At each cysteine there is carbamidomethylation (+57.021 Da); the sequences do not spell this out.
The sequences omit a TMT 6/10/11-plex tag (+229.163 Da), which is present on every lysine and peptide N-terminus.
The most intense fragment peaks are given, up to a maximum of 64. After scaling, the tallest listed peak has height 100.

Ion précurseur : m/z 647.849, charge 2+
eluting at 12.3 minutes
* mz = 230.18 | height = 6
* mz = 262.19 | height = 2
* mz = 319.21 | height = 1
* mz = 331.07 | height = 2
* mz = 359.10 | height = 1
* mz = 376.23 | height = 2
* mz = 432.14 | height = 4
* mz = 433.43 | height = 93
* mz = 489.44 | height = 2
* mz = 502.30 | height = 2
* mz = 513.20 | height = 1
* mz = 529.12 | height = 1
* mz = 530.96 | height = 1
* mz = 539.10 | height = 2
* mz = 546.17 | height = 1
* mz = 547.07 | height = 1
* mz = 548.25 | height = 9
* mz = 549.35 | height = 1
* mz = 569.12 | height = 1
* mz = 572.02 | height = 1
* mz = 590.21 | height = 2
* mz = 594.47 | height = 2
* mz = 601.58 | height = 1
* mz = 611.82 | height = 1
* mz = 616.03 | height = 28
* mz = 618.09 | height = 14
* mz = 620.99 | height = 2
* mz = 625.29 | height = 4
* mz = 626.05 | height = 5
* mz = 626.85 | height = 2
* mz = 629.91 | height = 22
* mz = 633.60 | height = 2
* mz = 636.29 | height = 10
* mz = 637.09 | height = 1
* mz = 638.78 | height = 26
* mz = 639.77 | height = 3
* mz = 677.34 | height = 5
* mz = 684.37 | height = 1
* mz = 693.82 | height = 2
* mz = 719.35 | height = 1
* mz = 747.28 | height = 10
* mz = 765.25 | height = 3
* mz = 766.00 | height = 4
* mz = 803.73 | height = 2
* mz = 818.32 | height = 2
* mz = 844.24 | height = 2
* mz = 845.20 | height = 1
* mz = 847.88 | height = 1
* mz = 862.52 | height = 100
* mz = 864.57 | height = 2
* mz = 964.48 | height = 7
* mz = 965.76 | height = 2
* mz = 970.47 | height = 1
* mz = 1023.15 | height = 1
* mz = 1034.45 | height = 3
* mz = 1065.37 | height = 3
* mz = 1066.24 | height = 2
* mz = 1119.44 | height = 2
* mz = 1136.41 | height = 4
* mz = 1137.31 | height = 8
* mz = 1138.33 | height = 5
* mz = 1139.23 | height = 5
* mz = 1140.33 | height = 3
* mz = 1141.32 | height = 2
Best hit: TTGEEN[+0.9840]GK
Confidence: 99%
Molecular formula: C48[13C]8H93N11[15N]2O21
Bonds covered: 5 of 7
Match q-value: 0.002
Observed mass: 1293.683 Da
Stretches of unproven order: T2-E4
Ion assignments: 331.07: b1; 376.23: y1; 433.43: y2; 548.25: y3; 549.35: y3+i; 618.09: b4; 638.78: precursor-H2O(2+); 677.34: y4; 747.28: b5; 844.24: b6-H2O; 845.20: b6-H2O+i; 862.52: b6; 964.48: y7

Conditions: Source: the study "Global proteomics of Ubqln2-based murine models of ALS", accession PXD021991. Species in the dataset: Homo sapiens and Mus musculus. Recorded for this sample: material: hippocampus; tmt channels: Ubqln2 knockout and wild type littermates mixed; method: TMT10-plex SPS-MS3, Orbitrap Fusion; fraction: 6. Proteolysis: trypsin. The peptide ions were fragmented by CID. Fragment m/z values are accurate only to about 0.5.